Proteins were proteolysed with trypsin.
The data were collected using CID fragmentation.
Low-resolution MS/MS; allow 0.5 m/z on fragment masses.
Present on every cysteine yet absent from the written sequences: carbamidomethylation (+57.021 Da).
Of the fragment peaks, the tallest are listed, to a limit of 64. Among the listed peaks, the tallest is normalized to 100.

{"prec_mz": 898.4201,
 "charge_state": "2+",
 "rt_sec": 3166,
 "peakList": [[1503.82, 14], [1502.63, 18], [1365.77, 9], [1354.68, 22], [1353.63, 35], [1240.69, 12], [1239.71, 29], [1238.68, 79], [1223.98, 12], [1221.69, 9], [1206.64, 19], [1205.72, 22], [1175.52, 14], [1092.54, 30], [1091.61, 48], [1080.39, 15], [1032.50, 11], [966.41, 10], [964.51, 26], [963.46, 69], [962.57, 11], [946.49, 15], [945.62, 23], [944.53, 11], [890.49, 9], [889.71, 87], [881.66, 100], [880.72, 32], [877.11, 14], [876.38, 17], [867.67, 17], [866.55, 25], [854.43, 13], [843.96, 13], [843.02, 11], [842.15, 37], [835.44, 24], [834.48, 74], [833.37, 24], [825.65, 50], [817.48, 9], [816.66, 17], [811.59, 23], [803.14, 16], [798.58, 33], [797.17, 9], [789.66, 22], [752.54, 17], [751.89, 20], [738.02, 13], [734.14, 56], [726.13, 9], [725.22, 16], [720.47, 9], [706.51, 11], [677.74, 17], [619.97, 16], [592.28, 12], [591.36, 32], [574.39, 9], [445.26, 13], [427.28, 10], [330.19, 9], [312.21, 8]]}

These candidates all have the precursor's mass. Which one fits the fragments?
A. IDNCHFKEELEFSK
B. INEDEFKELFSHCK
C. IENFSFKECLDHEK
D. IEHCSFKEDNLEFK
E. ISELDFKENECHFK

Option E.

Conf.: 0.99
Fragment ions:
312.21 b3-H2O
330.19 b3
574.39 y4-NH3
591.36 y4
592.28 y4 isotope
619.97 y9++
720.47 y5
734.14 y11++
751.89 b12++
798.58 y12++
825.65 b13++
834.48 y6
835.44 y6 isotope
842.15 y13++
889.71 p-H2O++
944.53 b8-H2O
962.57 b8
963.46 y7
964.51 y7 isotope
1091.61 y8
1092.54 y8 isotope
1205.72 b10
1206.64 b10 isotope
1238.68 y9
1239.71 y9 isotope
1353.63 y10
1354.68 y10 isotope
1365.77 b11
1502.63 b12
1503.82 b12 isotope